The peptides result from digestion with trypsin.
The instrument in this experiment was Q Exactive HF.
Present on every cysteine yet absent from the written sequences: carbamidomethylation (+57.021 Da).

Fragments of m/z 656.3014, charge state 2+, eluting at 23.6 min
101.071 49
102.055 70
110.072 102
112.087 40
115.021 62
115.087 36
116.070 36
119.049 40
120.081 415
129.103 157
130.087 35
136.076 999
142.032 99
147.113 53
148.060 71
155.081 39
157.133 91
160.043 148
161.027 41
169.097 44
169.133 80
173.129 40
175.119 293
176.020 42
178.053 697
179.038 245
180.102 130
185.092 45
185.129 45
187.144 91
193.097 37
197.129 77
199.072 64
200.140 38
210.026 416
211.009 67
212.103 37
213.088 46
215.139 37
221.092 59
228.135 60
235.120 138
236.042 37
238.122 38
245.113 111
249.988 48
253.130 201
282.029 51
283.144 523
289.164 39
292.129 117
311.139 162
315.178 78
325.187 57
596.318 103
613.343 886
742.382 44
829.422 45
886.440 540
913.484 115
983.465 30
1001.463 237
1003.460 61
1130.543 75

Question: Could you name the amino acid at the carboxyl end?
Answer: Arginine, R.

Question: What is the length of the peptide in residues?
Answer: The peptide is 11 residues long.

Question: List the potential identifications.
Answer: YFDGSEPVQNR
Probability: 99%

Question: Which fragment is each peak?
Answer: 175.119 y1, 289.164 y2, 613.343 y5, 742.382 y6, 829.422 y7, 886.440 y8, 1001.463 y9, 311.139 b2, 596.318 y5-NH3, 983.465 y9-H2O, 283.144 a2, 169.133 int. PV-CO, 197.129 int. PV, 200.140 int. VQ-CO, 228.135 int. VQ, 325.187 int. PVQ, 101.071 immonium Q, 102.055 immonium E, 112.087 immonium R-NH3, 120.081 immonium F, 136.076 immonium Y